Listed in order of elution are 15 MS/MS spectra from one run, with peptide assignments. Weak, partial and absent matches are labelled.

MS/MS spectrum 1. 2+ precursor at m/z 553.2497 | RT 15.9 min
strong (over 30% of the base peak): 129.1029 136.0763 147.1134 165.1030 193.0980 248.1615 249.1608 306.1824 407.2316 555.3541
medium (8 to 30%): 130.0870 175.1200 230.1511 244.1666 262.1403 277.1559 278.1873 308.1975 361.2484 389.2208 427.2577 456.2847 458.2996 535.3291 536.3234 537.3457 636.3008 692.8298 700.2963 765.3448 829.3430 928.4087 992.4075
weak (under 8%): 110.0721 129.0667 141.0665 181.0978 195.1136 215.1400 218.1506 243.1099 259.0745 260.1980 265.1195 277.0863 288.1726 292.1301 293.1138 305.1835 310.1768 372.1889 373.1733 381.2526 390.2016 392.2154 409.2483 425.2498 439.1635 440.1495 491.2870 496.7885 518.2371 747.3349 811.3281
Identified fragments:
mz,ion
129.10,y(1)-H2O
130.09,y(1)-NH3
136.08,imm Y
147.11,y(1)
249.16,a(2)
262.14,y(2)
277.16,b(2)
372.19,y(3)-H2O
373.17,y(3)-NH3
390.20,y(3)
439.16,internal M[Oxidation]YQ
440.15,internal YEM[Oxidation]
636.30,y(5)-CH4SO
700.30,y(5)
765.34,y(6)-CH4SO
811.33,y(6)-H2O
829.34,y(6)
928.41,y(7)-CH4SO
992.41,y(7)
Plausible peptides:
#1 LYEM[Oxidation]YQDK [99%]
Backbone bonds with an ion: 6 of 7

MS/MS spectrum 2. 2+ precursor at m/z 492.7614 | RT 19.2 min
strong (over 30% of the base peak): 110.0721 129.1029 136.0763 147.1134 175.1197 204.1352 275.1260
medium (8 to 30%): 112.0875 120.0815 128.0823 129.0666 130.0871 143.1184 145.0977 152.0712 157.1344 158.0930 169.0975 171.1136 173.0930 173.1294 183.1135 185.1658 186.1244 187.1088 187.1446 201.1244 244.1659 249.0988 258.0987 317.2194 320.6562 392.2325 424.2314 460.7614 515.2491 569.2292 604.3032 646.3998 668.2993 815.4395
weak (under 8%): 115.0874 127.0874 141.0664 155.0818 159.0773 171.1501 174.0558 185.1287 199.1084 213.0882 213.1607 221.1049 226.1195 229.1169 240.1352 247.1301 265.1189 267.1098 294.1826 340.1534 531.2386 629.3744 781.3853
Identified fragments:
mz,ion
110.07,imm H
120.08,imm F
129.10,y(1)-H2O
130.09,y(1)-NH3
147.11,y(1)
186.12,y(2)-H2O
187.11,y(2)-NH3
204.14,y(2)
247.13,a(2)
275.13,b(2)
317.22,y(3)
392.23,y(7)-CH4SO++
424.23,y(7)++
460.76,p-CH4SO++
531.24,internal HM[Oxidation]FV
569.23,b(4)
604.30,b(5)-CH4SO
668.30,b(5)
781.39,b(6)
Plausible peptides:
#1 HHM[Oxidation]FVIGK [99%]
Backbone bonds with an ion: 6 of 7

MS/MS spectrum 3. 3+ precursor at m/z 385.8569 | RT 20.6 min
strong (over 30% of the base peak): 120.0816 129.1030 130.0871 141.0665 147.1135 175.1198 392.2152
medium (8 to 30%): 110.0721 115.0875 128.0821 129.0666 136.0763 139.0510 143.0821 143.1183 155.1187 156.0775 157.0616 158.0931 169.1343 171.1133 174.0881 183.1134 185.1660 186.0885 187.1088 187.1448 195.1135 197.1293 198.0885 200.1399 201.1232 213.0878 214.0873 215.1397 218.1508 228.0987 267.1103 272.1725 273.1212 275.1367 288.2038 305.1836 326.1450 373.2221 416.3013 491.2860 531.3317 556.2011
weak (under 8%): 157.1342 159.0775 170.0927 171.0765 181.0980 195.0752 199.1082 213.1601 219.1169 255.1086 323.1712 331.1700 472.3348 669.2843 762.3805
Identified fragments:
mz,ion
110.07,imm H
120.08,imm F
129.10,y(1)-H2O
130.09,y(1)-NH3
147.11,y(1)
331.17,y(5)++
762.38,y(6)
Plausible peptides:
#1 FM[Oxidation]VTHETFK [90%]
Backbone bonds with an ion: 3 of 8

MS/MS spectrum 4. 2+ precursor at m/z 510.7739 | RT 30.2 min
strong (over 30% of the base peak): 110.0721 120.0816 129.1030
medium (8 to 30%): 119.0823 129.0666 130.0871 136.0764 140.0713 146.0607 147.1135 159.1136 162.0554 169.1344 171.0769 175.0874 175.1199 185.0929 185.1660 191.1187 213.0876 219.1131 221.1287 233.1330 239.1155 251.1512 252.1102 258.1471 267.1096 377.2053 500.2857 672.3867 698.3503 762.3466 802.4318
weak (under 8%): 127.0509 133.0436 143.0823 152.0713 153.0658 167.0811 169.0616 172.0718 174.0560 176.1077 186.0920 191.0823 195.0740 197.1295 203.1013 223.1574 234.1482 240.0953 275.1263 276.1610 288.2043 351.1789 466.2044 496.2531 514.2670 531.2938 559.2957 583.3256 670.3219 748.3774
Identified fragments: none made
Plausible peptides: unassigned

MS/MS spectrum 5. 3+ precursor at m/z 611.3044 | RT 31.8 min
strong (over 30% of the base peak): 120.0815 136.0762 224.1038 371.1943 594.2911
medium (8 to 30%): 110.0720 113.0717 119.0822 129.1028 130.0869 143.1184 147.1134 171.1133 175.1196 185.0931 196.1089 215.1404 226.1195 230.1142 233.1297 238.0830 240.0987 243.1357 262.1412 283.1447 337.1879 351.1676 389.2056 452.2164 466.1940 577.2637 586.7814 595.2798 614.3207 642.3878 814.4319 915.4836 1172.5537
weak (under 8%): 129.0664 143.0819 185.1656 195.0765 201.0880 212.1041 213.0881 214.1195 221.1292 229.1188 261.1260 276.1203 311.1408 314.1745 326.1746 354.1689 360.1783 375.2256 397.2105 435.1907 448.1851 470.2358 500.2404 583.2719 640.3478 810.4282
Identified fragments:
mz,ion
110.07,imm H
120.08,imm F
129.10,y(1)-H2O
130.09,y(1)-NH3
136.08,imm Y
143.12,a(2)
147.11,y(1)
171.11,b(2)
226.12,internal PGA
470.24,y(4)
586.78,y(11)++
640.35,y(6)
1172.55,y(11)
Plausible peptides:
#1 AVTQPYPGAFC[Carbamidomethyl]AVGEHK [90%]
Backbone bonds with an ion: 5 of 16

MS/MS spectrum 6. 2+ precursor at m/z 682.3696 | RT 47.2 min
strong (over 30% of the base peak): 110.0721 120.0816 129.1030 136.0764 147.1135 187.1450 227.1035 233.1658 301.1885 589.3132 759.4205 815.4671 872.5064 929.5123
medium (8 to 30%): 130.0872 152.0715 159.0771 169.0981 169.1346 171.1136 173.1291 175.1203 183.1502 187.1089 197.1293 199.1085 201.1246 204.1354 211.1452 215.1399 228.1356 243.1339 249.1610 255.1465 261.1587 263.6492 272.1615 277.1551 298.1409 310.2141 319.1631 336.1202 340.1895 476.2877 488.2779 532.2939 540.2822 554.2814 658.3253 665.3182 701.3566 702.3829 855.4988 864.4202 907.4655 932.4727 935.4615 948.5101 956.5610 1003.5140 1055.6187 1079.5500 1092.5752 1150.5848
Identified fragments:
mz,ion
136.08,imm Y
159.08,b(2)
175.12,y(1)
272.16,b(3)
340.19,internal PLE
476.29,y(4)
815.47,y(7)
929.51,y(8)
1092.58,y(9)
Plausible peptides:
#1 SALYNPLELSTR [99%]
Backbone bonds with an ion: 6 of 11

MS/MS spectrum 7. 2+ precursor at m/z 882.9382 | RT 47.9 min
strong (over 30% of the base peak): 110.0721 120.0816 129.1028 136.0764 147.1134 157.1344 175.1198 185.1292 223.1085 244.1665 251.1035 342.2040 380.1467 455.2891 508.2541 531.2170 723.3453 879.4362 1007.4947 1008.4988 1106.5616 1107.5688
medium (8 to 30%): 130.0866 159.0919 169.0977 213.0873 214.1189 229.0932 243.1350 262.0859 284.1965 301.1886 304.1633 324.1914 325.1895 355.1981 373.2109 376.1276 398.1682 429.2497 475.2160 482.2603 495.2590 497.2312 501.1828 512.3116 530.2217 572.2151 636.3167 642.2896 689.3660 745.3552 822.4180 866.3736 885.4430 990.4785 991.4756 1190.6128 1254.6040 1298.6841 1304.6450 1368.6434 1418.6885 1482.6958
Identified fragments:
mz,ion
120.08,imm F
157.13,a(2)
175.12,y(1)
185.13,b(2)
284.20,b(3)
304.16,y(2)
376.13,internal NNM[Oxidation]
495.26,b(5)-NH3
508.25,y(4)
636.32,y(5)
642.29,b(6)-NH3
723.35,y(6)
822.42,y(7)
879.44,y(8)
1007.49,y(9)
1008.50,y(9) isotope
1106.56,y(10)
1107.57,y(10) isotope
Plausible peptides:
#1 ALVNNM[Oxidation]VQGVSQGFER [90%]
Backbone bonds with an ion: 11 of 15

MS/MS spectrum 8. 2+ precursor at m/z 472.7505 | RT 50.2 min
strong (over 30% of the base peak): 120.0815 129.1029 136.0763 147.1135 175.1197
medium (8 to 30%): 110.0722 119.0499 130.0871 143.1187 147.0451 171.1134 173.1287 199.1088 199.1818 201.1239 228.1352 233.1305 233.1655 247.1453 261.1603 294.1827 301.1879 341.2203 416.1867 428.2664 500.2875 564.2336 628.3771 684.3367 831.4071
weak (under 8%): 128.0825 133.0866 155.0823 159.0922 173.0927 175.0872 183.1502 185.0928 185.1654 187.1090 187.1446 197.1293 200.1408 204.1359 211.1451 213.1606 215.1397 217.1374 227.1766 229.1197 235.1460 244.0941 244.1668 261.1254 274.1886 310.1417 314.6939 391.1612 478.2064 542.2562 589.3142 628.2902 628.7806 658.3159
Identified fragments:
mz,ion
120.08,imm F
129.10,y(1)-H2O
130.09,y(1)-NH3
147.11,y(1)
233.17,a(2)
261.16,b(2)
294.18,y(2)
391.16,internal FEN
684.34,y(5)
831.41,y(6)
Plausible peptides:
#1 IFENFFK [90%]
Backbone bonds with an ion: 4 of 6

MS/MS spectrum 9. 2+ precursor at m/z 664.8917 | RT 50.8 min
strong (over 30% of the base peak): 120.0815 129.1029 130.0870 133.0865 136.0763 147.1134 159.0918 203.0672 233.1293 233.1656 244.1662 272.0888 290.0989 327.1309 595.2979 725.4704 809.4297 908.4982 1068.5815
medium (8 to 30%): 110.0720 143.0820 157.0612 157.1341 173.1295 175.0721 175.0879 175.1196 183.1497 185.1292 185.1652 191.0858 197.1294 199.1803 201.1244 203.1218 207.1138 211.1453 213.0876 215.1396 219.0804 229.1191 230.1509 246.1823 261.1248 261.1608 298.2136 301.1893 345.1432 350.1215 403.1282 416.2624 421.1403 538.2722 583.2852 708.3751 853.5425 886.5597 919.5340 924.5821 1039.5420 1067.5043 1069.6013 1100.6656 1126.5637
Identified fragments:
mz,ion
120.08,imm F
175.12,y(1)
233.17,a(2)
261.16,b(2)
416.26,y(4)
725.47,y(7)
Plausible peptides:
#1 LFGSAQPLVALGR [50%]

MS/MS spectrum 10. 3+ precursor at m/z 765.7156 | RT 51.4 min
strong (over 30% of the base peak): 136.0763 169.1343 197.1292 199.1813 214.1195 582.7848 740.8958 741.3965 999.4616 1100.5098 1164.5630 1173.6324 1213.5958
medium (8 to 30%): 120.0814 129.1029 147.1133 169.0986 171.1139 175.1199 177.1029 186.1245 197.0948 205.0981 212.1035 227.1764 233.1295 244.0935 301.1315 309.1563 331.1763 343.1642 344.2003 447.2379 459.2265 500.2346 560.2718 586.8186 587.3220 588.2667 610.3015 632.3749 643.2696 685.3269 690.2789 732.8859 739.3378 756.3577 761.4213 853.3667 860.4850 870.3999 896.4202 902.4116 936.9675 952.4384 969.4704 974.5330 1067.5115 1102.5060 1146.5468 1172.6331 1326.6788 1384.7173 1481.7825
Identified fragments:
mz,ion
129.10,y(1)-H2O
136.08,imm Y
147.11,y(1)
186.12,a(2)
197.09,b(2)-NH3
214.12,b(2)
343.16,internal DIN
447.24,y(3)
500.23,y(7)++
610.30,y(4)
643.27,b(6)
739.34,y(5)
756.36,b(7)
853.37,b(8)-NH3
870.40,b(8)
902.41,y(6)
952.44,b(9)-NH3
969.47,b(9)
999.46,y(7)
1100.51,y(8)
1213.60,y(9)
1326.68,y(10)
Plausible peptides:
#1 VNNEADINVLLTPYEYHYK [99%]
Backbone bonds with an ion: 13 of 18
Apparently also in the isolation window: ILPVFDEPPNPTNVEESLKR, 3+, precursor 765.41. Ions: y(1) 175.12, b(2) 227.18, y(5) 632.37, y(6) 761.42, y(7) 860.49, y(8) 974.53, y(10) 1172.63

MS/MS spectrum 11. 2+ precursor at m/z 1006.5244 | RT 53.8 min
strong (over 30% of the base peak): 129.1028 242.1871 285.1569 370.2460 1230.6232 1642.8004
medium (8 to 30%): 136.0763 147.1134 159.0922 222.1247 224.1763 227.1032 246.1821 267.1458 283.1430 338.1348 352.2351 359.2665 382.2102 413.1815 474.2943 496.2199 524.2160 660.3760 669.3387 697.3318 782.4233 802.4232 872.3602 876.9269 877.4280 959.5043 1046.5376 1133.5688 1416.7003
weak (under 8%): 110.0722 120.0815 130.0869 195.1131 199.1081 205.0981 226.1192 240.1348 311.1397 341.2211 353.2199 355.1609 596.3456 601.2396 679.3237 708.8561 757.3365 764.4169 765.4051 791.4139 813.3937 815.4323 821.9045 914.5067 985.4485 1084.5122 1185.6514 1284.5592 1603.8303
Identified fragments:
mz,ion
129.10,y(1)-H2O
130.09,y(1)-NH3
147.11,y(1)
159.09,imm W
199.11,internal PE-CO
224.18,b(2)-H2O
226.12,internal QP
227.10,internal PE
242.19,b(2)
246.18,y(2)
352.24,b(3)-H2O
353.22,b(3)-NH3
355.16,internal QPE
359.27,y(3)
370.25,b(3)
413.18,internal PEW
474.29,y(4)
596.35,b(5)
660.38,y(5)
708.86,y(12)++
764.42,b(6)-H2O
782.42,b(6)
791.41,y(6)
813.39,y(14)-NH3++
821.90,y(14)++
876.93,y(15)-H2O++
877.43,y(15)-NH3++
959.50,y(8)
1046.54,y(9)
1133.57,y(10)
1230.62,y(11)
1416.70,y(12)
1642.80,y(14)
Plausible peptides:
#1 IKQPEWPSSPAMWDLVK [99%]
Backbone bonds with an ion: 13 of 16

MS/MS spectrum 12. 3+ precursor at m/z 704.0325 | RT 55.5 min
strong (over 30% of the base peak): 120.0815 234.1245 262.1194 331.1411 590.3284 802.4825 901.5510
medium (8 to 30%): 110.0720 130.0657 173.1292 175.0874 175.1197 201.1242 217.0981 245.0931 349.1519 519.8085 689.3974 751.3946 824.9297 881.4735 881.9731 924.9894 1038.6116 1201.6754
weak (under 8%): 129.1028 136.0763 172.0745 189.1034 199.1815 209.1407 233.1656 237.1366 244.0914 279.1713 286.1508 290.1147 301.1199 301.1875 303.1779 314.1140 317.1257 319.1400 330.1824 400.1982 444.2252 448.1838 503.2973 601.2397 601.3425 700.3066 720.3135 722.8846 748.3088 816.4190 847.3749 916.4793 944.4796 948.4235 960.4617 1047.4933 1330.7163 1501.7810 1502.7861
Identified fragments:
mz,ion
110.07,imm H
120.08,imm F
136.08,imm Y
172.07,internal GN
173.13,internal SL-CO
175.12,y(1)
201.12,internal SL
209.14,internal HV-CO
234.12,a(2)
237.14,internal HV
245.09,b(2)-NH3
262.12,b(2)
286.15,y(2)-NH3
303.18,y(2)
319.14,internal FGN
331.14,b(3)-H2O
349.15,b(3)
400.20,internal YHV
444.23,b(4)-H2O
448.18,internal FGNE
503.30,y(4)
519.81,y(9)++
590.33,y(5)
601.34,y(10)++
689.40,y(6)
722.88,y(12)++
751.39,y(13)++
802.48,y(7)
816.42,y(14)-NH3++
824.93,y(14)++
881.47,y(15)++
881.97,y(15)++ isotope
901.55,y(8)
916.48,y(16)-NH3++
924.99,y(16)++
1038.61,y(9)
1201.68,y(10)
1330.72,y(11)
1501.78,y(13)
1502.79,y(13) isotope
Plausible peptides:
#1 NFSLFGNEYHVLVSSLQR [99%]
Backbone bonds with an ion: 15 of 17

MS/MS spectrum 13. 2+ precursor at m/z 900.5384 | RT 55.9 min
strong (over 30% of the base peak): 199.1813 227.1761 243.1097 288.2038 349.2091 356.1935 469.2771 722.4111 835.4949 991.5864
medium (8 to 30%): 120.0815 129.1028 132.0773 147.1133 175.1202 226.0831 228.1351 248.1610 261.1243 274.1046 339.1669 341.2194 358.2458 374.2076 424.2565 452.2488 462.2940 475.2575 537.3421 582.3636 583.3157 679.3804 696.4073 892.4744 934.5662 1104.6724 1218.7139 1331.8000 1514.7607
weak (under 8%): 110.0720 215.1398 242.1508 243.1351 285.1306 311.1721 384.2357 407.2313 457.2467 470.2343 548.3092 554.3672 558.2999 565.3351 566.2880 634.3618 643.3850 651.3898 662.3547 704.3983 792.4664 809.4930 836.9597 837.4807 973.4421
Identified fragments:
mz,ion
129.10,y(1)-H2O
147.11,y(1)
199.18,a(2)
215.14,internal IT
227.18,b(2)
228.14,internal LN
242.15,internal QL
243.11,internal NQ
248.16,y(2)
261.12,internal PY
341.22,b(3)
349.21,y(3)
356.19,internal LNQ
374.21,internal LPY
452.25,b(4)-NH3
462.29,y(4)
469.28,b(4)
470.23,internal NQLN
475.26,internal PYIT
554.37,a(5)
565.34,b(5)-NH3
582.36,b(5)
679.38,b(6)-NH3
696.41,b(6)
704.40,y(6)-H2O
722.41,y(6)
792.47,b(7)-NH3
809.49,b(7)
835.49,y(7)
934.57,y(8)
991.59,y(9)
1104.67,y(10)
1218.71,y(11)
1331.80,y(12)
Plausible peptides:
#1 LLNQLNLGVLPYITTK [99%]
Backbone bonds with an ion: 13 of 15

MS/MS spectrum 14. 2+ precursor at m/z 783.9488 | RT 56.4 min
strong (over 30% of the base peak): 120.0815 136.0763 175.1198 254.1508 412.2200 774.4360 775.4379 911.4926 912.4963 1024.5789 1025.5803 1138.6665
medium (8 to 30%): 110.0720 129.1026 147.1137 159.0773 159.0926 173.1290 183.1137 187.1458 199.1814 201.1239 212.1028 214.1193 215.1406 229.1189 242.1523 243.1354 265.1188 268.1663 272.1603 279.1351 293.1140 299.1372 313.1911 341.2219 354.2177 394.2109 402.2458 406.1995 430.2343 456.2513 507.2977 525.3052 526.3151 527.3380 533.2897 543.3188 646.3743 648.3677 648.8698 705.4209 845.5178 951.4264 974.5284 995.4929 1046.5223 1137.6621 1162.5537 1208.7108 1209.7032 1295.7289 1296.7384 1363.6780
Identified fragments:
mz,ion
110.07,imm H
159.08,b(2)
175.12,y(1)
254.15,b(3)-H2O
272.16,b(3)
402.25,y(4)
412.22,b(5)-H2O
430.23,b(5)
456.25,y(8)++
525.31,b(6)-H2O
533.29,y(5)
543.32,b(6)
646.37,y(6)
648.37,y(12)++
774.44,y(7)
775.44,p-NH3++
911.49,y(8)
1024.58,y(9)
1137.66,y(10)
1208.71,y(11)
1295.73,y(12)
Plausible peptides:
#1 GTLSAIIHQLMGGLR [99%]
Backbone bonds with an ion: 11 of 14

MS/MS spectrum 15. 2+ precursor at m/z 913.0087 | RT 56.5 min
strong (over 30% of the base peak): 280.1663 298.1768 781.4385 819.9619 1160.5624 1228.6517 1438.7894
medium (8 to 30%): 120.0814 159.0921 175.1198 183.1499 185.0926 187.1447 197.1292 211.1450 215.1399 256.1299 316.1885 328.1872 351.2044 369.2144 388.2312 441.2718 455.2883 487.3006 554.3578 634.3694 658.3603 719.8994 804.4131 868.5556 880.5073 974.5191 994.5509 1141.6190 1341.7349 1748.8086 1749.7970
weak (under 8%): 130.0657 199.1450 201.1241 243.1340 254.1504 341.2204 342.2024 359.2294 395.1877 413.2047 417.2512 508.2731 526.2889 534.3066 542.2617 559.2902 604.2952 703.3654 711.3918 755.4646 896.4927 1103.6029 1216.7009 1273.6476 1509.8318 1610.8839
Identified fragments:
mz,ion
120.08,imm F
175.12,y(1)
183.15,internal PL-CO
187.14,a(2)
197.13,b(2)-H2O
201.12,internal LS
211.15,internal PL
215.14,b(2)
298.18,b(3)-H2O
316.19,b(3)
369.21,b(4)-H2O
388.23,y(3)
487.30,y(4)
559.29,internal PLSFN
634.37,y(5)
658.36,internal PLSFNV
711.39,y(12)-NH3++
719.90,y(12)++
781.44,y(6)
880.51,y(7)
994.55,y(8)
1141.62,y(9)
1228.65,y(10)
1341.73,y(11)
1438.79,y(12)
1509.83,y(13)
1610.88,y(14)
Plausible peptides:
#1 ITTAPLSFNVFFVNVR [99%]
Backbone bonds with an ion: 13 of 15

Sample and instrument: Enzyme: trypsin. Setup: Q Exactive HF-X, HCD.